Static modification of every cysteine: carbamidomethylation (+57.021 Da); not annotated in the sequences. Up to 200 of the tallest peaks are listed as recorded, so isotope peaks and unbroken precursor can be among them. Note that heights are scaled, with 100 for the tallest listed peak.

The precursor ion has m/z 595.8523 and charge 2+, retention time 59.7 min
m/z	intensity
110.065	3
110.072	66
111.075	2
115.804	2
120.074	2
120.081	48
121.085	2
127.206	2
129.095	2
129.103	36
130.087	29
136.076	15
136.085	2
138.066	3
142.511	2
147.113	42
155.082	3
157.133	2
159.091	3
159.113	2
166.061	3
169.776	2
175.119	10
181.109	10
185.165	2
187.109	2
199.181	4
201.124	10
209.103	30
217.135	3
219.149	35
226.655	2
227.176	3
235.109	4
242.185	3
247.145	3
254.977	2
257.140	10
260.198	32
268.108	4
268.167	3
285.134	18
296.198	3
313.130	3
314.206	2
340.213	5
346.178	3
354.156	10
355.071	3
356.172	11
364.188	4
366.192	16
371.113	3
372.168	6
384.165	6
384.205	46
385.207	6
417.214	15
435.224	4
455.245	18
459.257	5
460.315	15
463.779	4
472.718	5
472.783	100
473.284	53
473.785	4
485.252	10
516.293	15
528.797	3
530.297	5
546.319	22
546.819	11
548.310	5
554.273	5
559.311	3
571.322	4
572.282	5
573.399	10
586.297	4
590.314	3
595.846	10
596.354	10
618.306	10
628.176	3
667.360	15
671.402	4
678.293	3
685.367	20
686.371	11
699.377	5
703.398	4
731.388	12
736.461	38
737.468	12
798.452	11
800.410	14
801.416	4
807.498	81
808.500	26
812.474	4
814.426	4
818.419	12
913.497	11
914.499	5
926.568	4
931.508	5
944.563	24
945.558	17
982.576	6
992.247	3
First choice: VFHAYLSLLK (99%)
Modifications: none
Chemical formula: C59H91N13O13
Monoisotopic mass: 1189.6859 Da
Precursor mass error: +3.5 ppm
Cleavages seen: 9 of 9
Taxon: Homo sapiens
Ions assigned: y8²⁺ (472.783) | y7 (807.498) | imm(H) (110.072) | y8²⁺+i (473.284) | imm(F) (120.081) | b3 (384.205) | y1 (147.113) | y6 (736.461) | y1-H2O (129.103) | a2 (219.149) | y2 (260.198) | internal HA (209.103) | y1-NH3 (130.087) | y7+i (808.500) | y8 (944.563) | y9²⁺ (546.319) | internal FH (285.134) | b4 (455.245) | y8+i (945.558) | imm(Y) (136.076) | y4 (460.315) | b7-H2O (800.410) | y6+i (737.468) | b6 (731.388) | b7 (818.419) | internal FHA (356.172) | b8-H2O (913.497) | y9²⁺+i (546.819) | internal HA-CO (181.109) | y5 (573.399) | internal HAYL (485.252) | internal FH-CO (257.140) | internal LS (201.124) | b5 (618.306) | b3+i (385.207) | internal HAY (372.168) | b8 (931.508) | b8-H2O+i (914.499) | y8²⁺+2i (473.785) | a6 (703.398) | internal LL-CO (199.181) | internal AY (235.109) | y8-H2O²⁺ (463.779) | b7-H2O+i (801.416) | internal YLS (364.188) | internal AYLS (435.224) | y2-H2O (242.185) | internal LSL-H2O (296.198) | internal YLS-H2O (346.178) | b2 (247.145) | internal LL (227.176) | a5 (590.314) | internal LSL (314.206) | imm(F)+i (121.085) | imm(H)+i (111.075)

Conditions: The analysed material came from Homo sapiens. MS2 fragmentation method: HCD.